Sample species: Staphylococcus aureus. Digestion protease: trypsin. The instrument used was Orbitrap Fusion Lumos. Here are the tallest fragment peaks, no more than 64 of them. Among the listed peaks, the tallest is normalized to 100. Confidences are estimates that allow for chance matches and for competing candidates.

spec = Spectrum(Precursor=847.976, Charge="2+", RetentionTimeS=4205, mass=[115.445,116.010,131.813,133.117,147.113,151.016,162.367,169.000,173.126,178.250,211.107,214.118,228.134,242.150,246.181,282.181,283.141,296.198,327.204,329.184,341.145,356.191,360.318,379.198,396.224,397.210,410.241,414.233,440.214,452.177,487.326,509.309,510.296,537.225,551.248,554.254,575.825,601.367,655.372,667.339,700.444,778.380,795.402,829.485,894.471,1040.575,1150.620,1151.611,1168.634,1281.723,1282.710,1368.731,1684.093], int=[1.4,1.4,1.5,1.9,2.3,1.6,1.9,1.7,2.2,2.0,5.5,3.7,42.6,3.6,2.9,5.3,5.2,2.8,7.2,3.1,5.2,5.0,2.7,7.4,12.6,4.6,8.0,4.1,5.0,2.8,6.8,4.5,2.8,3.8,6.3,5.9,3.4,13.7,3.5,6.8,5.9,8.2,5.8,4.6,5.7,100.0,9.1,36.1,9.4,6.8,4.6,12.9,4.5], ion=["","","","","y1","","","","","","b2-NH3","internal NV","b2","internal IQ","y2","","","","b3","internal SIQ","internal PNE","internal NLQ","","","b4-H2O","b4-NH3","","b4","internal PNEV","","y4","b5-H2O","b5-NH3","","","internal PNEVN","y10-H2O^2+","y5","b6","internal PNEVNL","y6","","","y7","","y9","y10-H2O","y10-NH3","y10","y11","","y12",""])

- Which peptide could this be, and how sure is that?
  {"LNVSIQPNEVNLQVK": 0.99}

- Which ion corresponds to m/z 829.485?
  Identity of m/z 829.485: y7 - the last 7 residues (EVNLQVK), charge 1+.

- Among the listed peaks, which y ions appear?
  y1, y2, y4, y5, y6, y7, y9, y10, y11 and y12.